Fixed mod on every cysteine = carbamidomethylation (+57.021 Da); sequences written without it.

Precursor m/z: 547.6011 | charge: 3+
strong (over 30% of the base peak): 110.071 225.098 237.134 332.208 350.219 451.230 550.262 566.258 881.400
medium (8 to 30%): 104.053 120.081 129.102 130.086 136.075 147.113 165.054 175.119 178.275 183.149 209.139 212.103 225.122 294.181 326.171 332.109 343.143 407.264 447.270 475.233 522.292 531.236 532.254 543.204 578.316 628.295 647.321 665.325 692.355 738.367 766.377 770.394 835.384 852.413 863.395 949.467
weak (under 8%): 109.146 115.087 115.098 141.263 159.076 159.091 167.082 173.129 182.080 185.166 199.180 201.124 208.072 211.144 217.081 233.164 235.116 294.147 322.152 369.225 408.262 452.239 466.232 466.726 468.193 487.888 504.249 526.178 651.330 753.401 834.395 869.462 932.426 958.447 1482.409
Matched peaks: y1 at 175.12, y3 at 451.23, y4 at 566.26, y5 at 665.33, y6 at 766.38, y7 at 881.40, b2 at 225.10, b3 at 322.15, b5 at 550.26, b6 at 647.32, y7-H2O at 863.40, b5-H2O at 532.25, int. PLD at 326.17, H immonium at 110.07, F immonium at 120.08
Candidates, best first: {"SHPLDPIDTVDFER": 0.99}
Modifications: none | Elemental formula: C72H109N19O25 | Theoretical neutral mass: 1639.7842 Da | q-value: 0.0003 | Protein: Glutamine--tRNA ligase (QARS1, P47897) | Precursor neutral mass: 1639.781 Da
Likely interfering peptide: HVIPMNPNTDDLFK, 3+, precursor 547.61. Ions: y1 at 147.11, b2 at 237.13, y2 at 294.18, b3 at 350.22, y3 at 407.26, b4 at 447.27, y4 at 522.29, b5 at 578.32, b6 at 692.36, y6 at 738.37, y7 at 852.41, y8 at 949.47

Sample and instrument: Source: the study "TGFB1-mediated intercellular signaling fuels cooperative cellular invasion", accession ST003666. Organism: Homo sapiens. Conditions of this sample: material: conditioned medium; strain: leader subpopulation. The enzyme used for digestion was trypsin. Instrument: Thermo Orbitrap Fusion Lumos Tribrid; fragmentation: HCD.